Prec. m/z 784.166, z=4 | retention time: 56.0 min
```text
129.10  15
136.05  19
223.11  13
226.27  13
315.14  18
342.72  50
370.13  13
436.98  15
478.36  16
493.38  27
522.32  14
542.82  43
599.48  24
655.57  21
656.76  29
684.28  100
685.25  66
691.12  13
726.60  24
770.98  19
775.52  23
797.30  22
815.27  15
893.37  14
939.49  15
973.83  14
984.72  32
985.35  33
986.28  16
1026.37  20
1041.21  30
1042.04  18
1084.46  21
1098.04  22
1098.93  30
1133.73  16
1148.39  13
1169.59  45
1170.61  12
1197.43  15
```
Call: YQSHREAIVILCKPEAELNAAIPSANPAK
Confidence: 90%
Chemical formula: C138H225N39O42S
Calculated mass: 3132.6390 Da
Backbone bonds with an ion: 9 of 28
Stretches of unproven order: Y1-I8, L11-E17, A21-I22, P23-N26, P27-K29
Peak identities: y3 = 315.14; y7 = 684.28; y7^2 = 342.72; y10 = 939.49; b8 = 985.35; b8^2 = 493.38; b9 = 1084.46; b9^2 = 542.82; b10 = 1197.43; b10^2 = 599.48; b17^2 = 984.72; b17^3 = 656.76; b18^2 = 1041.21; b19^2 = 1098.04; b20^2 = 1133.73; y1-H2O = 129.10; y8 or y16^2 = 797.30; b21^2 or a10 = 1169.59; Imm-Y = 136.05; b8 13C = 986.28

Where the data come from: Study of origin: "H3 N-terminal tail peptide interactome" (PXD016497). The sample was prepared from Xenopus laevis. Sample details: material: egg extract; extract: biotinylated H3.3 N-terminal tail peptide pull-down, streptavidin beads. Protease for the digest: trypsin. Instrument and fragmentation method: Orbitrap Fusion, HCD. MS2 resolution: low (0.5 m/z tolerance).